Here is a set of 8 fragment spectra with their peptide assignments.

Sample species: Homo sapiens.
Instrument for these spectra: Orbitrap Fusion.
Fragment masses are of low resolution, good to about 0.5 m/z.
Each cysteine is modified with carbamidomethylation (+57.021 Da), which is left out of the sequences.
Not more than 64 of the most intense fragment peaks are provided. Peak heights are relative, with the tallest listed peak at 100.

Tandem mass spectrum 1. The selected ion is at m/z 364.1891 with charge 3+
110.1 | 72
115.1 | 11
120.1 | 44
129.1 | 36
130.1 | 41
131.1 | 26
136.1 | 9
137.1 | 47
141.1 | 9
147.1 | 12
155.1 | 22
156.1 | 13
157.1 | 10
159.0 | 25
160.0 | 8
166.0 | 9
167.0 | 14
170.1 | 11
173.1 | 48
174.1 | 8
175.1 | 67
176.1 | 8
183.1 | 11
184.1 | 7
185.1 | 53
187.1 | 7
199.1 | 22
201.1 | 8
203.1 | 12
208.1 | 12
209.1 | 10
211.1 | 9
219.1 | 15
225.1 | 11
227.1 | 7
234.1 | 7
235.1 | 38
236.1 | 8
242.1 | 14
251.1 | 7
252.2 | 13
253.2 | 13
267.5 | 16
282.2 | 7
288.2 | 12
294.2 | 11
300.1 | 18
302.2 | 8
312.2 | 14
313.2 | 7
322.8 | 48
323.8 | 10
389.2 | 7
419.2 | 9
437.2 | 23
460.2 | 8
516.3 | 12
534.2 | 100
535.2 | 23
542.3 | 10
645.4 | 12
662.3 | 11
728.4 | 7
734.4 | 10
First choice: DSLIQPHDR[Label:13C(6)15N(4)]
How sure: very strong, 99%
Mods: a heavy SILAC label on R9
Explained intensity: 33%
Stretches of unproven order: D1-S2
Fragment assignments:
110.1,imm(H)
175.1,a(2)
185.1,y(1)
203.1,b(2)
282.2,y(2)-H2O
288.2,a(3)
300.1,y(2)
419.2,y(3)-H2O
437.2,y(3)
534.2,y(4)
535.2,y(4) isotope
662.3,y(5)

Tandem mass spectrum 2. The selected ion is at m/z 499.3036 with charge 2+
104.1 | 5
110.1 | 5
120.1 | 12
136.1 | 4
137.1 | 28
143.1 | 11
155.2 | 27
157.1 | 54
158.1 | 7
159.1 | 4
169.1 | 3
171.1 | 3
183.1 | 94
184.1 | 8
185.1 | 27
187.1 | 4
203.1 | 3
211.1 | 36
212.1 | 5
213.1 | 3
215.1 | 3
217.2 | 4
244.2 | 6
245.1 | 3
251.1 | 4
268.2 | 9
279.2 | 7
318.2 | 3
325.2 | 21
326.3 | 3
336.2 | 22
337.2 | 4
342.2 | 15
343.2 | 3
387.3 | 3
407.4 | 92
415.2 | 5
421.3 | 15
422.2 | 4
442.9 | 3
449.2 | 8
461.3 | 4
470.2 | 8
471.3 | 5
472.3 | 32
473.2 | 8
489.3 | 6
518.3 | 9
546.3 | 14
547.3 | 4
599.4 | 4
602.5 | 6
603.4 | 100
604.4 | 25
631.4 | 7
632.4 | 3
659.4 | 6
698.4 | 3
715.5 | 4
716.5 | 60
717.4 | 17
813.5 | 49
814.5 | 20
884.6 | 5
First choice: LAPIMFGIK[Label:13C(6)15N(2)]
How sure: very strong, 99%
Mods: a heavy SILAC label on K9
Explained intensity: 62%
Stretches of unproven order: none
Fragment assignments:
104.1,imm(M)
120.1,imm(F)
137.1,y(1)-H2O
155.2,y(1)
157.1,a(2)
185.1,b(2)
251.1,y(2)-NH3
268.2,y(2)
325.2,y(3)
407.4,y(7)²⁺
442.9,y(8)²⁺
472.3,y(4)
473.2,y(4) isotope
603.4,y(5)
604.4,y(5) isotope
698.4,y(6)-H2O
716.5,y(6)
717.4,y(6) isotope
813.5,y(7)
814.5,y(7) isotope
884.6,y(8)

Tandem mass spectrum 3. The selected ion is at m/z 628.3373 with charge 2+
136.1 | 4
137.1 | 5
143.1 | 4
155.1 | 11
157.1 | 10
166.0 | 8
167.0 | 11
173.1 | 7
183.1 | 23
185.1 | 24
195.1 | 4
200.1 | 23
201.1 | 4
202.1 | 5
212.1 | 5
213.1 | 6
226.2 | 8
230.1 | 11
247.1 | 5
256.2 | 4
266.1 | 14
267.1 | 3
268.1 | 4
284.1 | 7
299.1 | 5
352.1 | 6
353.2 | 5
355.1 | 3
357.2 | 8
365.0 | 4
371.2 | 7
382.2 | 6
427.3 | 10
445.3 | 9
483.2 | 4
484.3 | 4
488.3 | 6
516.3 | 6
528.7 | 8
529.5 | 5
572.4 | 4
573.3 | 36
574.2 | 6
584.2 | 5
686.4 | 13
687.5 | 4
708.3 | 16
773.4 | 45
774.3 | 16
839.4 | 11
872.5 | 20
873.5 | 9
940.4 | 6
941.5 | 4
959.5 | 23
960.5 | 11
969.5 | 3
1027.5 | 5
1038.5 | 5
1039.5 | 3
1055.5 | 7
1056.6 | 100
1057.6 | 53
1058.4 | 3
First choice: AQPSVSLGAPYR[Label:13C(6)15N(4)]
How sure: very strong, 99%
Mods: a heavy SILAC label on R12
Explained intensity: 65%
Stretches of unproven order: A1-Q2, P10-Y11
Fragment assignments:
136.1,imm(Y)
167.0,y(1)-H2O
183.1,b(2)-NH3
185.1,y(1)
200.1,b(2)
427.3,y(3)-H2O
445.3,y(3)
483.2,b(5)
516.3,y(4)
528.7,y(10)²⁺
573.3,y(5)
574.2,y(5) isotope
686.4,y(6)
687.5,y(6) isotope
773.4,y(7)
774.3,y(7) isotope
872.5,y(8)
873.5,y(8) isotope
959.5,y(9)
960.5,y(9) isotope
1038.5,y(10)-H2O
1056.6,y(10)
1057.6,y(10) isotope

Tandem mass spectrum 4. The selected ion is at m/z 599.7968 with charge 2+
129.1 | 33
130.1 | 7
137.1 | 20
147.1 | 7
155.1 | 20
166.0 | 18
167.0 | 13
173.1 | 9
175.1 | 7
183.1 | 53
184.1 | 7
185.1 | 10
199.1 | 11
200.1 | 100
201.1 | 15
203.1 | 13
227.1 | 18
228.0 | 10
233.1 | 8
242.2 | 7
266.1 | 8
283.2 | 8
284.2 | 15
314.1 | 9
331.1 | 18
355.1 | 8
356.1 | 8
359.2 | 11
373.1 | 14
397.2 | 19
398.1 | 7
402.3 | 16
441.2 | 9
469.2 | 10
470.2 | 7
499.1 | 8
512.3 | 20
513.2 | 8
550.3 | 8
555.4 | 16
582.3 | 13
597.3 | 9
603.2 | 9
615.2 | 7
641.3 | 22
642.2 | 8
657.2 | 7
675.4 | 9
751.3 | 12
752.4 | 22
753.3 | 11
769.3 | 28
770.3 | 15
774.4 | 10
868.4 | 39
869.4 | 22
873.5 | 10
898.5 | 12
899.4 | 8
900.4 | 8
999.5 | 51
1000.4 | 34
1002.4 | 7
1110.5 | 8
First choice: AQMVQEDLEK[Label:13C(6)15N(2)]
How sure: very strong, 99%
Mods: a heavy SILAC label on K10
Explained intensity: 59%
Stretches of unproven order: A1-Q2
Fragment assignments:
137.1,y(1)-H2O
155.1,y(1)
183.1,b(2)-NH3
200.1,b(2)
284.2,y(2)
314.1,b(3)-NH3
331.1,b(3)
397.2,y(3)
398.1,y(3) isotope
402.3,a(4)
512.3,y(4)
513.2,y(4) isotope
641.3,y(5)
642.2,y(5) isotope
751.3,y(6)-H2O
752.4,y(6)-NH3
753.3,y(6)-NH3 isotope
769.3,y(6)
770.3,y(6) isotope
774.4,a(7)
868.4,y(7)
869.4,y(7) isotope
999.5,y(8)
1000.4,y(8) isotope
1110.5,y(9)-NH3

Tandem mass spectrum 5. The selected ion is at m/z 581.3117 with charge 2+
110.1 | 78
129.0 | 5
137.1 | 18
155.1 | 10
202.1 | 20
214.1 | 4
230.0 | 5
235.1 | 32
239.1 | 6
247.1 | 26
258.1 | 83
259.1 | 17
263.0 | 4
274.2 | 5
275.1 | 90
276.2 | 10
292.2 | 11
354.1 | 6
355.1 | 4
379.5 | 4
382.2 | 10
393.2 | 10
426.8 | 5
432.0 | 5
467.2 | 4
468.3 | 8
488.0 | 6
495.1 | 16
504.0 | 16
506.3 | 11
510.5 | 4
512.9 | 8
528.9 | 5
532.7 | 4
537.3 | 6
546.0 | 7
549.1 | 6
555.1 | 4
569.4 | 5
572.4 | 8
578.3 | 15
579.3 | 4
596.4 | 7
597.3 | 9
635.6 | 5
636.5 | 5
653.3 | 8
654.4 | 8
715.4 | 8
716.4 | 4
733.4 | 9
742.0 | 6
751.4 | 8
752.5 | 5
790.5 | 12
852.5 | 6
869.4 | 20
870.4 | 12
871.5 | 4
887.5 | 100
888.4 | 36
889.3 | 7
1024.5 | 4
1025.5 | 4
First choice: HHPHFLTHK[Label:13C(6)15N(2)]
How sure: very strong, 99%
Mods: a heavy SILAC label on K9
Explained intensity: 44%
Stretches of unproven order: none
Fragment assignments:
137.1,y(1)-H2O
155.1,y(1)
247.1,a(2)
274.2,y(2)-H2O
275.1,b(2)
292.2,y(2)
354.1,b(3)-H2O
393.2,y(3)
506.3,y(4)
512.9,y(8)²⁺
572.4,precursor-H2O²⁺
653.3,y(5)
751.4,b(6)-H2O
790.5,y(6)
852.5,b(7)-H2O
869.4,y(7)-H2O
887.5,y(7)
888.4,y(7) isotope
1024.5,y(8)

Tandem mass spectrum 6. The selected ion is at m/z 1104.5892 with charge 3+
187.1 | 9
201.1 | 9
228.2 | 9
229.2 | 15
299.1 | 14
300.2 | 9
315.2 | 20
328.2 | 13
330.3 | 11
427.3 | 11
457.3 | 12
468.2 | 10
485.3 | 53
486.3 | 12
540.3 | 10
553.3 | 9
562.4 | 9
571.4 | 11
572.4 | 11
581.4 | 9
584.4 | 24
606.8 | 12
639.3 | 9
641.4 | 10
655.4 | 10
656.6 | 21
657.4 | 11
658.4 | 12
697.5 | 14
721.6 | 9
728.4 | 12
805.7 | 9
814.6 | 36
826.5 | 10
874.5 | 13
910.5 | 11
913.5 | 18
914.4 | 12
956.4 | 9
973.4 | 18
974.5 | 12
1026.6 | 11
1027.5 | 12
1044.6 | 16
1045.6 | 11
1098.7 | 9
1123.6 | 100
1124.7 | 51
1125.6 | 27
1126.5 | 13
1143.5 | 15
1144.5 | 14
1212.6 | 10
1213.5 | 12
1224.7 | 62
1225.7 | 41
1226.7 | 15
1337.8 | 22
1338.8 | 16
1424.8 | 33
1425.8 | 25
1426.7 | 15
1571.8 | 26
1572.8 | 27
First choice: LDVENSSEVAVSVLNALFSITPLSELVGLCK[Label:13C(6)15N(2)]
How sure: very strong, 99%
Mods: a heavy SILAC label on K31
Explained intensity: 76%
Stretches of unproven order: L1-D2, S7-E8, A10-V11, S12-A16, G28-L29, C30-K31
Fragment assignments:
201.1,a(2)
229.2,b(2)
315.2,y(2)
328.2,b(3)
457.3,b(4)
468.2,y(4)-NH3
485.3,y(4)
486.3,y(4) isotope
553.3,b(5)-H2O
562.4,y(10)²⁺
571.4,b(5)
584.4,y(5)
641.4,b(6)-NH3
658.4,b(6)
697.5,y(6)
728.4,b(7)-NH3
814.6,b(16)²⁺
826.5,y(7)
874.5,b(8)
913.5,y(8)
914.4,y(8) isotope
956.4,b(9)-NH3
973.4,b(9)
974.5,b(9) isotope
1026.6,y(9)
1027.5,b(10)-NH3
1044.6,b(10) or b(20)²⁺
1098.7,precursor-H2O³⁺
1123.6,y(10)
1124.7,y(10) isotope
1143.5,b(11)
1212.6,b(12)-H2O
1213.5,b(12)-NH3
1224.7,y(11)
1225.7,y(11) isotope
1337.8,y(12)
1338.8,y(12) isotope
1424.8,y(13)
1425.8,y(13) isotope
1571.8,y(14)
1572.8,y(14) isotope

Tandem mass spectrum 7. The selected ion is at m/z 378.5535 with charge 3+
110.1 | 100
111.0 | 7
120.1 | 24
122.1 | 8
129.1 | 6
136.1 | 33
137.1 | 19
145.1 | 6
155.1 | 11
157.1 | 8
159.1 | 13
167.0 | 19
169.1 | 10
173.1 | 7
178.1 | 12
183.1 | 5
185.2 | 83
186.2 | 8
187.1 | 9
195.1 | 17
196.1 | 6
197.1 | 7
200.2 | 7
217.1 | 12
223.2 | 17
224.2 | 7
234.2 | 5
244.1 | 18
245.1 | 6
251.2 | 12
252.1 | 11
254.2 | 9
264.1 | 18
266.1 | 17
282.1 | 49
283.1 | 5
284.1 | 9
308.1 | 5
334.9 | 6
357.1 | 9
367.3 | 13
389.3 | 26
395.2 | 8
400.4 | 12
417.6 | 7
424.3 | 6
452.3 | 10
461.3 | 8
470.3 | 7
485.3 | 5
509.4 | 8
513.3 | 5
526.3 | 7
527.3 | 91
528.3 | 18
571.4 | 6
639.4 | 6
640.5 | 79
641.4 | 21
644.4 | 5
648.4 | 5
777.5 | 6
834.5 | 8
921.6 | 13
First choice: VISGHLGWVR[Label:13C(6)15N(4)]
How sure: very strong, 99%
Mods: a heavy SILAC label on R10
Explained intensity: 58%
Stretches of unproven order: V1-I2
Fragment assignments:
110.1,imm(H)
159.1,imm(W)
185.2,y(1)
195.1,b(2)-H2O
264.1,y(4)²⁺
282.1,b(3)-H2O
284.1,y(2)
357.1,b(4)
389.3,y(6)²⁺
452.3,y(3)-H2O or y(8)-H2O²⁺
461.3,y(8)²⁺
470.3,y(3)
527.3,y(4)
528.3,y(4) isotope
640.5,y(5)
641.4,y(5) isotope
777.5,y(6)
834.5,y(7)
921.6,y(8)

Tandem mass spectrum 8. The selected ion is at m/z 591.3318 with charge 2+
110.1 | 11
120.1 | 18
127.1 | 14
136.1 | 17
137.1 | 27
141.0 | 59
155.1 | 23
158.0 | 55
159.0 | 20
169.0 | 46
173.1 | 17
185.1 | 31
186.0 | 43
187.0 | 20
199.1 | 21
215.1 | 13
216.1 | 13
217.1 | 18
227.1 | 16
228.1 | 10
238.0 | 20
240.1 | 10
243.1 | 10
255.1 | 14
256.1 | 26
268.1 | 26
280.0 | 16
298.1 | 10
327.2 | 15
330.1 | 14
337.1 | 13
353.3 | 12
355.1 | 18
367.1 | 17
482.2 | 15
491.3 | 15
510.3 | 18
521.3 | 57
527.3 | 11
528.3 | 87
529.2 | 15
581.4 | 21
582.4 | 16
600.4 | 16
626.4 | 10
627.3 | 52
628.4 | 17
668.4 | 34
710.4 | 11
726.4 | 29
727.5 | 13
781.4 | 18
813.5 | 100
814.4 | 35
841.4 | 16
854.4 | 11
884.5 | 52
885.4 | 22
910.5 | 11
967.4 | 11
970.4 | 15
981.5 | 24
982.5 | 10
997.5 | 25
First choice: EAPASVVPFVR[Label:13C(6)15N(4)]
How sure: very strong, 99%
Mods: a heavy SILAC label on R11
Explained intensity: 40%
Stretches of unproven order: E1-A2, P8-V10
Fragment assignments:
120.1,imm(F)
173.1,a(2)
185.1,y(1)
280.0,b(3)-H2O
298.1,b(3)
491.3,y(9)²⁺
510.3,y(4)-H2O
528.3,y(4)
529.2,y(4) isotope
627.3,y(5)
628.4,y(5) isotope
726.4,y(6)
727.5,y(6) isotope
813.5,y(7)
814.4,y(7) isotope
884.5,y(8)
885.4,y(8) isotope
981.5,y(9)
982.5,y(9) isotope
997.5,b(10)